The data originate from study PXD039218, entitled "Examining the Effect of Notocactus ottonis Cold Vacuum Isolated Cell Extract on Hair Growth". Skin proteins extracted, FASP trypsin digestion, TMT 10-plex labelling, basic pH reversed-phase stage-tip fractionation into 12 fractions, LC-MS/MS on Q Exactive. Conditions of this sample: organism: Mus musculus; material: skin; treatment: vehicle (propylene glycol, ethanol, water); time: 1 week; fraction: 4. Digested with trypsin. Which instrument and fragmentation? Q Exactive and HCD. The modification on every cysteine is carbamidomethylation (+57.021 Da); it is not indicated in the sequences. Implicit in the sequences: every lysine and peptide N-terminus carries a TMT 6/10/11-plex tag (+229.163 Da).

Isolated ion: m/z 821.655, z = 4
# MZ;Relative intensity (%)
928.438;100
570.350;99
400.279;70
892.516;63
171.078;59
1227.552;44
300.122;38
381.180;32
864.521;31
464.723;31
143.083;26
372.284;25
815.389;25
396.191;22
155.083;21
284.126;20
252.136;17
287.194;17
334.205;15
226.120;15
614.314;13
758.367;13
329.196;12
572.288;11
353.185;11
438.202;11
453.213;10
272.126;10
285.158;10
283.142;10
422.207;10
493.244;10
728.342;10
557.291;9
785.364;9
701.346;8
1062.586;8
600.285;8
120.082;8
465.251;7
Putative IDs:
#1 GLP[+15.9949]GPPGAP[+15.9949]GPQGFQGPPGEP[+15.9949]GEP[+15.9949]GGSGPMGPR [35%]
Precursor neutral mass: 3282.591 Da
Interpreted peaks: y3 = 329.20; y5 = 557.29; y6 = 614.31; y7 = 701.35; y8 = 758.37; y9 = 815.39; y10 = 928.44; y10++ = 464.72; y13 = 1227.55; b1 = 287.19; b2 = 400.28; b4 = 570.35; b8 = 892.52; b10 = 1062.59; a2 = 372.28; a8 = 864.52; int(P[+15.9949]G-CO) = 143.08; int(GP) = 155.08; int(P[+15.9949]G) = 171.08; int(PQ) = 226.12; int(GPP) = 252.14; int(GPQ) = 283.14; int(PGE) = 284.13; int(GEP[+15.9949]) = 300.12; int(PPGE) = 381.18; int(P[+15.9949]GPQ) = 396.19; int(P[+15.9949]GPPG) = 422.21; int(P[+15.9949]GPQG) = 453.21; int(P[+15.9949]GPPGA) = 493.24; int(P[+15.9949]GPQGF) = 600.29; imm(F) = 120.08